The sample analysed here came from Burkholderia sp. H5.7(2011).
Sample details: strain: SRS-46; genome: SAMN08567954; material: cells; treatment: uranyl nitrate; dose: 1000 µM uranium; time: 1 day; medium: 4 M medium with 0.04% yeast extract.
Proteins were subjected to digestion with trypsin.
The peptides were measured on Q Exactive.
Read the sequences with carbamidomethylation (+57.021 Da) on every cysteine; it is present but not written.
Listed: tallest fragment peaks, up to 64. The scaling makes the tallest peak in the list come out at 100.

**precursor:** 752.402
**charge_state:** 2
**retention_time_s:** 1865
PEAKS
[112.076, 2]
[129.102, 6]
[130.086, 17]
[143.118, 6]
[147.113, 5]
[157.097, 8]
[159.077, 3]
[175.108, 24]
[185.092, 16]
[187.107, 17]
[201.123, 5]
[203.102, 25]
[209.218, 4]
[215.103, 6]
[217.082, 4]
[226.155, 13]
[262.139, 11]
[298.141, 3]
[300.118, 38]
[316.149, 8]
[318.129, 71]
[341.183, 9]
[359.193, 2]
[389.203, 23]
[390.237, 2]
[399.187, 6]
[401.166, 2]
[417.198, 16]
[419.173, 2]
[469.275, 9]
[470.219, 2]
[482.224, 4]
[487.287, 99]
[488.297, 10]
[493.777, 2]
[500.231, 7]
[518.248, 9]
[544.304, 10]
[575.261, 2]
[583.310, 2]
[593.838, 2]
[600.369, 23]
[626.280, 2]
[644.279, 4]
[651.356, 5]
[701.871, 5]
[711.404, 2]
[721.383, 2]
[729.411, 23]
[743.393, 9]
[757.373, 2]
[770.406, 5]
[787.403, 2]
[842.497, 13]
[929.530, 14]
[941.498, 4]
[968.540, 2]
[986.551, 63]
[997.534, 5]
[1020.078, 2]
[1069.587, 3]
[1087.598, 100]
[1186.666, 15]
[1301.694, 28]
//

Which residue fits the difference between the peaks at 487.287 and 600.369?
They sit 113.082 apart, and that matches leucine or isoleucine (L/I) (residue mass 113.084).

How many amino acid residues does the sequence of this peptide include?
The peptide has 14 residues.

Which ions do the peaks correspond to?
- y1, 147.11
- y2, 262.14
- y3, 390.24
- y4, 487.29
- y5, 600.37
- y6, 729.41
- y7, 842.50
- y8, 929.53
- y9, 986.55
- y9 2+, 493.78
- y10, 1087.60
- y10 2+, 544.30
- y11, 1186.67
- y11 2+, 593.84
- y12, 1301.69
- y12 2+, 651.36
- y13 2+, 701.87
- b2, 203.10
- b3, 318.13
- b4, 417.20
- b5, 518.25
- b6, 575.26
- y1-H2O, 129.10
- y1-NH3, 130.09
- y4-H2O, 469.28
- y6-H2O, 711.40
- y9-H2O, 968.54
- y10-H2O, 1069.59
- b2-H2O, 185.09
- b3-H2O, 300.12
- b4-H2O, 399.19
- b5-H2O, 500.23
- b8-H2O, 757.37
- a2, 175.11
- a4, 389.20
- p-H2O 2+, 743.39
- int. TG, 159.08
- int. DV-CO, 187.11
- int. VT, 201.12
- int. DV, 215.10
- int. TD, 217.08
- int. PK, 226.16
- int. TDV-H2O, 298.14
- int. TDV, 316.15
- int. PKD, 341.18
- int. TGSI, 359.19

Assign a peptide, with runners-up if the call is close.
* TTDVTGSIELPKDK: 0.99

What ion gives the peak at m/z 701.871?
Peak m/z 701.871 -> y13 2+: the last 13 residues (TDVTGSIELPKDK), charge 2+.